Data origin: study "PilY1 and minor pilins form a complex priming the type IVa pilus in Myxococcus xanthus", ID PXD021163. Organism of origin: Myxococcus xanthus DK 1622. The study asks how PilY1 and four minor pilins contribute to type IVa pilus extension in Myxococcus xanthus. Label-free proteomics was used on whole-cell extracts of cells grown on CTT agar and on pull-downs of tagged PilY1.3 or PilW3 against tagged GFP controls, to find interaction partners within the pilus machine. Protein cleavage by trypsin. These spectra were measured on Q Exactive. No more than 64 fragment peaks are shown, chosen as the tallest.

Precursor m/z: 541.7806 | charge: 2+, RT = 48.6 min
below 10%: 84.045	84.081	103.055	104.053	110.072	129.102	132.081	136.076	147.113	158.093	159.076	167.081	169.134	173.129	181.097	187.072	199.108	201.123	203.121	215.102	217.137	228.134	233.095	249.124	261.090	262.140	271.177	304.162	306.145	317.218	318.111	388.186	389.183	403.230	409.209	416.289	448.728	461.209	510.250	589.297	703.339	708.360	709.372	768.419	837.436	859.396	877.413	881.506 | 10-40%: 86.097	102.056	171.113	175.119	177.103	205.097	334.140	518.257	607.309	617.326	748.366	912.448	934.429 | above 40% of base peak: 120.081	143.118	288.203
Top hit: AVGFTPTFDK
ID confidence: secure
Alternative assignments: none in contention
Molecular formula: C51H75N11O15
Precursor error: +2.1 ppm
Cleavages seen: 7 of 9
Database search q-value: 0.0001
Precursor neutral mass: 1081.547 Da
Order not fixed by the main ion series: A1-V2, P6-T7
Ion assignments: 84.081 = Imm-K-NH3, 120.081 = Imm-F, 129.102 = y1-H2O, 143.118 = a2, 147.113 = y1, 171.113 = b2, 228.134 = b3, 262.140 = y2, 306.145 = internal-GFT, 409.209 = y3, 589.297 = y5-H2O, 607.309 = y5, 708.360 = y6, 912.448 = y8
Probable co-eluting peptide: FGEMVDDLR, charge 2, m/z 541.25; its peaks: 175.119 = y1, 205.097 = b2, 288.203 = y2, 334.140 = b3, 403.230 = y3, 518.257 = y4, 617.326 = y5, 748.366 = y6, 877.413 = y7, 934.429 = y8